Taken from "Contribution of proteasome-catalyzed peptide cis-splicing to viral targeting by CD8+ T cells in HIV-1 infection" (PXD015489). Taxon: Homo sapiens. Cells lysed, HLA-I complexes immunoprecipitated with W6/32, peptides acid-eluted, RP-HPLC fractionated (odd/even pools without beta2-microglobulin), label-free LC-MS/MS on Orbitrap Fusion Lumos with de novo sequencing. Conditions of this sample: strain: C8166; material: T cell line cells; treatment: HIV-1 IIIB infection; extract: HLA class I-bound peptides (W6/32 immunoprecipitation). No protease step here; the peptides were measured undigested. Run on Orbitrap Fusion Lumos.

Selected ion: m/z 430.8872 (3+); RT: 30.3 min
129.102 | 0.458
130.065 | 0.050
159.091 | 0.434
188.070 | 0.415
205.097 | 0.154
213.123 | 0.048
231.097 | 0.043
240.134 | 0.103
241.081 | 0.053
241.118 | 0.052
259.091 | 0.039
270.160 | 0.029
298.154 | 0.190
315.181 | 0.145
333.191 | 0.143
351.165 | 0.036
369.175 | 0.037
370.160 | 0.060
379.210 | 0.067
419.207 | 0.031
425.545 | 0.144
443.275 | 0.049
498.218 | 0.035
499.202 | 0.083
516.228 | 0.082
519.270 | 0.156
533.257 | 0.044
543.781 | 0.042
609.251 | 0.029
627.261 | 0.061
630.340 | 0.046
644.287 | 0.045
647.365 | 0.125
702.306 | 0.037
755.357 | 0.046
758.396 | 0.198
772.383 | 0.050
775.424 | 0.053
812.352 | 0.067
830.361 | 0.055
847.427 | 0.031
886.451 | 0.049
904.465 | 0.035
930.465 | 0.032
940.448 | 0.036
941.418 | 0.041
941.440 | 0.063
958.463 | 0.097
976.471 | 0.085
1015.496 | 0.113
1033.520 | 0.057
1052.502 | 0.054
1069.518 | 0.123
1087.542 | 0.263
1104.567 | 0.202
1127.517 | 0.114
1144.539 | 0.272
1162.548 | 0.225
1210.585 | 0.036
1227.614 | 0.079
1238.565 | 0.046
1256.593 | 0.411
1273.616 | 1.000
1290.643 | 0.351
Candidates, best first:
1. KEEEQKWKW - 0.99
Elemental formula: C60H87N15O17
Precursor mass error: -0.5 ppm
Source protein: DNA topoisomerase 1 (TOP1, P11387)
Residues: 197-205
Protein's organism: Homo sapiens
Neutral mass: 1289.640 Da
Order taken from the database: none
Assignments:
y(1): 205.097
y(2): 333.191
y(3): 519.270
y(4): 647.365
y(5): 775.424
y(6): 904.465
y(8): 1162.548
b(4): 516.228
b(5): 644.287
b(6): 772.383
b(7): 958.463
b(8) 2+: 543.781
y(2)-H2O: 315.181
y(4)-NH3: 630.340
y(5)-NH3: 758.396
y(6)-H2O: 886.451
y(7)-H2O: 1015.496
y(8)-H2O: 1144.539
b(2)-H2O: 240.134
b(2)-NH3: 241.118
b(3)-H2O: 369.175
b(3)-NH3: 370.160
b(4)-H2O: 498.218
b(4)-NH3: 499.202
b(5)-NH3: 627.261
b(6)-NH3: 755.357
b(7)-H2O: 940.448
b(7)-NH3: 941.440
a(7): 930.465
p: 1290.643
int KWK: 443.275
immonium W: 159.091